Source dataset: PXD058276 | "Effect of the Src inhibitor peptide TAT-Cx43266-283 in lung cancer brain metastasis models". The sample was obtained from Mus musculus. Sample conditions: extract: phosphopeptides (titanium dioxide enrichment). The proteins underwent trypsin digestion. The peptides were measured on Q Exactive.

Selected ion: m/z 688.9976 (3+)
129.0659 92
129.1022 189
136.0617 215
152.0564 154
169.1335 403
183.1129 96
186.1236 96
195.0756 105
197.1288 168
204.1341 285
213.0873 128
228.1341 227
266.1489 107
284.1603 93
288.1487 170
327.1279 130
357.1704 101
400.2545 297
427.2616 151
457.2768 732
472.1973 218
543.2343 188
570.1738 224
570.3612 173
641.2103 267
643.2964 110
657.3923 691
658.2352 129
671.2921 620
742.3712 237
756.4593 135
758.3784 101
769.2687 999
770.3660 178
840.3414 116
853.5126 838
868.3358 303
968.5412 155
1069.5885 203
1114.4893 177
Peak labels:
y2	204.13
y4	400.25
y5	457.28
y6	570.36
y7	657.39
y8	756.46
y9	853.51
y9^2	427.26
y10	968.54
y11	1069.59
b2	288.15
b4	570.17
b5	641.21
b6	769.27
b7	868.34
y1-H2O	129.10
y2-H2O	186.12
b3-H3PO4	357.17
b4-H3PO4	472.20
b5-H3PO4	543.23
b6-H3PO4	671.29
b7-H3PO4	770.37
b10-H3PO4	1114.49
a7	840.34
PV-CO internal	169.13
PV internal	197.13
DP internal	213.09
QV internal	228.13
PVS-H2O internal	266.15
PVS internal	284.16
Best hit: RMS(ph)DAQVQTDPVSIGPVGK
Estimated confidence: confident
Not ruled out: none
Elemental formula: C83H142N25O32PS | Calculated mass: 2063.9711 Da | Precursor error: -0.1 ppm | Explained intensity: 86% | Protein match: Breast carcinoma-amplified sequence 1 homolog (Bcas1, Q80YN3) | Residues: 613-631 | Taxon: Mus musculus | Precursor neutral mass: 2063.971 Da | Stretches of unproven order: R1-M2, S3-D4, P16-V17, G18-K19